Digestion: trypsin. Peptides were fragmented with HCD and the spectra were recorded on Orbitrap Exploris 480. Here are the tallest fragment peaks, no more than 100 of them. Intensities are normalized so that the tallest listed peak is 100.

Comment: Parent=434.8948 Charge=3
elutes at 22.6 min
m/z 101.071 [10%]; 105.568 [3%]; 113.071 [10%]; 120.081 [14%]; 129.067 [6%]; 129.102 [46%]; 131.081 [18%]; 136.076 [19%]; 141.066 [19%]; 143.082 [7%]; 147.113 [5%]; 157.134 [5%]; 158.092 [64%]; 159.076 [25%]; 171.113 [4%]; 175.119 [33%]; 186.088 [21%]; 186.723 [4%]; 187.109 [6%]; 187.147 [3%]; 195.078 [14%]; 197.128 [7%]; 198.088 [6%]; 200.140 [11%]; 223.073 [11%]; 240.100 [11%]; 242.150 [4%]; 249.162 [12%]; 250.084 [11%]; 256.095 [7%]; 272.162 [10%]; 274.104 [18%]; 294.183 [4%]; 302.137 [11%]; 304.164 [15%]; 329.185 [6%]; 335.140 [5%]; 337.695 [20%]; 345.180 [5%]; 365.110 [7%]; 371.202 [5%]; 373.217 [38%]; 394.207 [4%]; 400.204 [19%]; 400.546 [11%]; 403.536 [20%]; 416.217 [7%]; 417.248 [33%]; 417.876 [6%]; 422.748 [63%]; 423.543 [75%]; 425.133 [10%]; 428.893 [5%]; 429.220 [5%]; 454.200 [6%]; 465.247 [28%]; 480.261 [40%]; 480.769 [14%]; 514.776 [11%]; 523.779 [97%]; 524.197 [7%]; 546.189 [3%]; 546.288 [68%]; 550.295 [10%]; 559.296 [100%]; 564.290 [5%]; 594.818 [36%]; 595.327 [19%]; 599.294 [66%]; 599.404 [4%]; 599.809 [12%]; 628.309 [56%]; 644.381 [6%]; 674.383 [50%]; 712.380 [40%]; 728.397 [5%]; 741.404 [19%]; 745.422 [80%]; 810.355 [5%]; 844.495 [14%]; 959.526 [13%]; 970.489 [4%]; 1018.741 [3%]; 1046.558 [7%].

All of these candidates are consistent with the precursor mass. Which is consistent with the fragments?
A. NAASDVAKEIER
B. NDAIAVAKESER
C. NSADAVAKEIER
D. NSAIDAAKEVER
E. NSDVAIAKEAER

A = NAASDVAKEIER. Number of matched b and y ions: 17 for A, 3 for B, 11 for C, 3 for D and 3 for E.

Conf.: 0.99
Assigned peaks:
175.119 y1
304.164 y2
417.248 y3
546.288 y4
674.383 y5
337.695 y5++
745.422 y6
373.217 y6++
844.495 y7
422.748 y7++
959.526 y8
480.261 y8++
1046.558 y9
523.779 y9++
559.296 y10++
594.818 y11++
186.088 b2
329.185 y5-NH3++
728.397 y6-NH3
514.776 y9-H2O++
550.295 y10-H2O++
240.100 b3-NH3
158.092 a2
428.893 parent-H2O+++
429.220 parent-NH3+++
131.081 internal AS-CO
141.066 internal AS-H2O
143.082 internal AA
159.076 internal AS
171.113 internal VA
200.140 internal AK
256.095 internal ASD-H2O
274.104 internal ASD
302.137 internal SDV